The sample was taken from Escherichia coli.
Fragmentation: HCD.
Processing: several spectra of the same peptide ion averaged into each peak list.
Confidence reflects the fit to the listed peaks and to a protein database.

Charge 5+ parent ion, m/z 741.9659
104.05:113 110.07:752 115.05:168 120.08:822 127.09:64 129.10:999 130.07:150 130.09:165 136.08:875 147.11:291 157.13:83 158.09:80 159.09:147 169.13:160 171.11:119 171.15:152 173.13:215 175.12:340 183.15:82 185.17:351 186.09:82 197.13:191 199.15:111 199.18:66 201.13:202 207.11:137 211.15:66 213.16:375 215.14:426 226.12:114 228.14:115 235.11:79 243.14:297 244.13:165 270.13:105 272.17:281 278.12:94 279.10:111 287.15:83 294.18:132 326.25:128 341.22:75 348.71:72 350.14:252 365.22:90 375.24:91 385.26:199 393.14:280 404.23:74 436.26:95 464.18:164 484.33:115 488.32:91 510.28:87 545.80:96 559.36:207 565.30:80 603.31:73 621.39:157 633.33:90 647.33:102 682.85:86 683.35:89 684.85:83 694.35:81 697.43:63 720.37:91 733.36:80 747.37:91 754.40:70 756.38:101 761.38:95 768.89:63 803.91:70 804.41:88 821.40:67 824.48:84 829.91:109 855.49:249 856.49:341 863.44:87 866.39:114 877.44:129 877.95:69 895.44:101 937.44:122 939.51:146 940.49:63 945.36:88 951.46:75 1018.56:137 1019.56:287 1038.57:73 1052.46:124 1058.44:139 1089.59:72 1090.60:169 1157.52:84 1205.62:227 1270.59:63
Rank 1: IEALYDREHTLGHAFFMPVKNALDAGDEEAAFK
Certainty: high
Lower-ranked matches: n/a
Mods: none
Calculated mass: 3704.7933 Da
Matched intensity: 36%
Cleavages seen: 12 of 32
Residues whose order the peaks leave open: I1-E2, A3-A14, F16-L23, G26-D27
Annotated peaks: 129.10 y1-H2O | 136.08 Imm-Y | 120.08 Imm-F | 110.07 Imm-H | 215.14 a2 | 243.14 b2 | 147.11 y1 | 130.09 y1-NH3 | 294.18 y2 | 877.44 b15 2+ | 1052.46 y10 | 937.44 y9 | 866.39 y8 | 104.05 Imm-M | 436.26 y4 | 365.22 y3 | 804.41 b14 2+ M+1 | 694.35 y6 | 565.30 y5 | 803.91 b14 2+ | 877.95 b15 2+ M+1